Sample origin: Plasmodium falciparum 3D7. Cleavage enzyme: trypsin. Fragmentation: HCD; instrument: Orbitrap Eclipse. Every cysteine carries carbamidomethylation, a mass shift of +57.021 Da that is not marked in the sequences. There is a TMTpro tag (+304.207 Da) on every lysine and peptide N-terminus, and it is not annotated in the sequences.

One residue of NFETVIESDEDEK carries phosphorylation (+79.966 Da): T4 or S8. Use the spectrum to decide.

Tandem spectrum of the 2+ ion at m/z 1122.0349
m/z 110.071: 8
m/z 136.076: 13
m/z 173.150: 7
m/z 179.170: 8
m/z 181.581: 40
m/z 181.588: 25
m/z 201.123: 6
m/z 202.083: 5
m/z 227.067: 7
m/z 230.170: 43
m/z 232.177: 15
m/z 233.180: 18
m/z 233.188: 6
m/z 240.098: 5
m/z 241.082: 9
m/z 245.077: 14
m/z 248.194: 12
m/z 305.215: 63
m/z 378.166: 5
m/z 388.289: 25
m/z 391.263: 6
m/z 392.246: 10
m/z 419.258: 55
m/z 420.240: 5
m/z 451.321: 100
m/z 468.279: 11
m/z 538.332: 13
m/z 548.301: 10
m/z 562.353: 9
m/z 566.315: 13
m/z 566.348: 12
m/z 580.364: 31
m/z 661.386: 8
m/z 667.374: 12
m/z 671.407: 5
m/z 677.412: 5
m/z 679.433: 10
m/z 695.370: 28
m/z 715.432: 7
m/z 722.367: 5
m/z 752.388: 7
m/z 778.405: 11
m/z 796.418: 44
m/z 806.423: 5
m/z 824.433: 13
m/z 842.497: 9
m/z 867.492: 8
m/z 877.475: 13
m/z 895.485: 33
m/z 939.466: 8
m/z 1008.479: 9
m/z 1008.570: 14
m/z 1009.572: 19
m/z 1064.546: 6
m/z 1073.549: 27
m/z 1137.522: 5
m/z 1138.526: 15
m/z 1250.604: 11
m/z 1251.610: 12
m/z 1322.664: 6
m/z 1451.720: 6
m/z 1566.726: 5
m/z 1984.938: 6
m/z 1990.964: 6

The modification is located at S8, i.e. NFETVIES[+79.9663]DEDEK. When tested against b4 at 796.418, b5 at 895.485 and b6 at 1008.570, the placement at S8 holds and the placement at T4 does not.

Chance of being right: 99%
Peaks accounted for: [(201.12, "internal-TV"), (227.07, "internal-DE-H2O"), (245.08, "internal-DE"), (305.22, "whole tag"), (378.17, "internal-FET"), (391.26, "a1"), (419.26, "b1"), (451.32, "y1"), (538.33, "a2"), (562.35, "y2-H2O"), (580.36, "y2"), (667.37, "a3"), (695.37, "b3"), (778.41, "b4-H2O"), (796.42, "b4"), (806.42, "y4-H2O"), (824.43, "y4"), (867.49, "a5"), (877.48, "b5-H2O"), (895.49, "b5"), (939.47, "y5"), (1008.48, "y6-H3PO4"), (1008.57, "b6"), (1137.52, "y7-H3PO4"), (1250.60, "y8-H3PO4"), (1251.61, "y8-H3PO4 iso1")]